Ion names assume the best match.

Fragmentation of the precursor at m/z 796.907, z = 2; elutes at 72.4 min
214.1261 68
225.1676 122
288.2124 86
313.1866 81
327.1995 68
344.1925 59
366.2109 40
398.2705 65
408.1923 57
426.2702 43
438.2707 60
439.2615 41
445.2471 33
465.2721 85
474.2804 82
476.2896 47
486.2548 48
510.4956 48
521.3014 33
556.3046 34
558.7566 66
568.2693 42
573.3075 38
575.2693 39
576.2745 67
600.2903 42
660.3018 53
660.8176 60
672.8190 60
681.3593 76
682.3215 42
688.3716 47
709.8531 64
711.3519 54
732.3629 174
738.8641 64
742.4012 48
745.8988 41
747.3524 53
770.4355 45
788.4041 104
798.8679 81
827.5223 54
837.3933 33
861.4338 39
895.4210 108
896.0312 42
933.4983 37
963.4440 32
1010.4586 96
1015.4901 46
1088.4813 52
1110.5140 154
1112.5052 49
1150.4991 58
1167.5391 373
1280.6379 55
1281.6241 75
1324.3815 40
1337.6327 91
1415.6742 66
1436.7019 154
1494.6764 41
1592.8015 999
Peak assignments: y_3 +WLR = 474.2804; y_5 +EE = 732.3629; y_6 +Y = 895.4210; y_8 +TN = 1110.5140; y_9 +G = 1167.5391; y_10 +L = 1280.6379; y_11 +G = 1337.6327; y_12 +V = 1436.7019; b_4 = 313.1866; b_5 +L = 426.2702; b_9 = 861.4338; y_9-NH3 = 1150.4991; y_9-H2O 2+ = 575.2693; y_11-NH3 2+ = 660.8176; y_12-H2O 2+ = 709.8531; y_13-NH3 2+ = 738.8641; b_6-H2O = 465.2721; b_8-NH3 = 681.3593; a_5 = 398.2705; precursor-NH3 2+ = 788.4041; precursor = 1592.8015; int(GVGL) = 327.1995
Best hit: VGVGLGTNYEEWLR
Match confidence: firm, 99%
Chemical formula: C72H109N19O22
Theoretical neutral mass: 1591.7995 Da
Backbone bonds with an ion: 8 of 13
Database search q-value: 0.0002
Source protein: L-cystine-binding protein TcyJ (tcyJ, P0AEM9)
Protein positions: 152-165
Precursor neutral mass: 1591.799 Da
Order not fixed by the main ion series: V1-G2, T7-N8, W12-R14

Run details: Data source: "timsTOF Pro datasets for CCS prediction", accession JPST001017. Derived from Escherichia coli. Tryptic digest of Escherichia coli proteins was fractionated by strong cation exchange (SCX) StageTips and measured on a trapped ion mobility instrument. The data serve to test a model that predicts peptide collision cross section (CCS) values. Experimental condition: run type: fraction series; extract: tryptic digest, SCX StageTip fractionation; fraction: SCX fraction 2. Peptides were produced with trypsin as the protease. Note that the instrument was timsTOF Pro.